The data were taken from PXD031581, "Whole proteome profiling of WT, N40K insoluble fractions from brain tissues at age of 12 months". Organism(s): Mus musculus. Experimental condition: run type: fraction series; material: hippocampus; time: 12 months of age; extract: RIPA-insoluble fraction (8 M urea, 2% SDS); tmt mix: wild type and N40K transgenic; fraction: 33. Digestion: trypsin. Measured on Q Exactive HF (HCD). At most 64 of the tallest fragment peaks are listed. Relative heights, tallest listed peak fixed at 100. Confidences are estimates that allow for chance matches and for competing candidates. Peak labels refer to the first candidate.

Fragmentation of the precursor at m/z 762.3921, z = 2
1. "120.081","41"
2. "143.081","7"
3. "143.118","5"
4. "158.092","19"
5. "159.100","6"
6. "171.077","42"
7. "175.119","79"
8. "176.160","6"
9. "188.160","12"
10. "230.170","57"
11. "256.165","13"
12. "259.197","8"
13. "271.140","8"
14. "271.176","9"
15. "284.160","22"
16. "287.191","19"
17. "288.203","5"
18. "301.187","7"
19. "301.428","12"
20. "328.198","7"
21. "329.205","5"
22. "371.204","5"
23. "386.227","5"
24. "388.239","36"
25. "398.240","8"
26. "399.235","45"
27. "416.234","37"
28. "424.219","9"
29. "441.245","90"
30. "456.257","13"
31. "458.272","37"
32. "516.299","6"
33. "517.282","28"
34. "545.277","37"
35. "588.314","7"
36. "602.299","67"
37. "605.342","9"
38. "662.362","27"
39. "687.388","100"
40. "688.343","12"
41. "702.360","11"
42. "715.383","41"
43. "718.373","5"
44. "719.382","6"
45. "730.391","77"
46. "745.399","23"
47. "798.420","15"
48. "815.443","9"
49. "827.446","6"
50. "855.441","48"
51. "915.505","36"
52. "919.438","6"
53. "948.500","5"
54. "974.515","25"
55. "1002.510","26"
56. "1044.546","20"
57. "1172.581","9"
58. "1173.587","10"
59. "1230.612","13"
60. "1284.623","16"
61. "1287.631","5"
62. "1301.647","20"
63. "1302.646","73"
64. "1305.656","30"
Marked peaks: imm(F) 120.081; int(P(ox)G-CO) 143.081; y(1)-NH3 158.092; int(P(ox)G) 171.077; y(1) 175.119; tag ion 230.170; a(1) 259.197; y(2)-NH3 271.176; int(P(ox)GI) 284.160; b(1) 287.191; y(2) 288.203; y(3)-NH3 328.198; a(2) 388.239; b(2) 416.234; y(4)-NH3 441.245; y(4) 458.272; a(3) 517.282; b(3) 545.277; y(5)-NH3 588.314; b(4) 602.299; y(5) 605.342; y(6) 662.362; a(5) 687.388; b(5) 715.383; p-CH4SO²⁺ 730.391; y(7)-CH4SO 745.399; b(6)-CH4SO 798.420; b(7)-CH4SO 855.441; y(9)-CH4SO 915.505; b(7) 919.438; b(8)-CH4SO 1002.510; y(10)-CH4SO 1044.546; b(10)-CH4SO 1172.581; y(11)-CH4SO 1173.587
Top candidate: (tmt)-GEEGIM(ox)GFP(ox)GIR, 75%